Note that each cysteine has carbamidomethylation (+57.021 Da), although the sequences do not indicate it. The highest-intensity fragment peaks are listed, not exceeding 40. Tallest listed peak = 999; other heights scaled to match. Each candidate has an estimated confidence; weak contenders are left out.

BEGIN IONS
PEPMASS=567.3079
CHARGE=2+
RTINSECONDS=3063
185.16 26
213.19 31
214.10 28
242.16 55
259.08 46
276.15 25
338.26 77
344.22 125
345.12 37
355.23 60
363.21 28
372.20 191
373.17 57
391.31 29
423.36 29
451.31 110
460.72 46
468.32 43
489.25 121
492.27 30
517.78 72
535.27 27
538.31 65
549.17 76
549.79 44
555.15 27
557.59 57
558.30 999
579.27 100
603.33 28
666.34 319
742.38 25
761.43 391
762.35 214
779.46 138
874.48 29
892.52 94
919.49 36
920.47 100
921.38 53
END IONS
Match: QLLLSSETSR
Probability correct: 99%
Next best: none in contention
PTMs: none
Elemental formula: C47H84N14O18
Calculated monoisotopic mass: 1132.6088 Da
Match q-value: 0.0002
Source protein: Non-specific serine/threonine protein kinase (AB1Y20_000775, A0AB34K5W0)
Protein positions: 89-98
Protein's organism: Prymnesium parvum
Ions assigned: 242.16 b2+, 338.26 b3-NH3+, 355.23 b3+, 363.21 y3+, 451.31 b4-NH3+, 468.32 b4+, 492.27 y4+, 538.31 b5-NH3+, 558.30 precursor-H2O++, 579.27 y5+, 666.34 y6+, 761.43 y7-H2O+, 779.46 y7+, 874.48 y8-H2O+, 892.52 y8+

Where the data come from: organism=Prymnesium parvum. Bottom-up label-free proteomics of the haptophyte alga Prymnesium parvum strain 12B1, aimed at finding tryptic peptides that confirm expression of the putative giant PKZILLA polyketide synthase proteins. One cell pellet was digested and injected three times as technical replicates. Proteins were cut into peptides with trypsin. MS instrument: Orbitrap Fusion | fragmentation: CID. Low-resolution MS/MS; allow 0.5 m/z on fragment masses.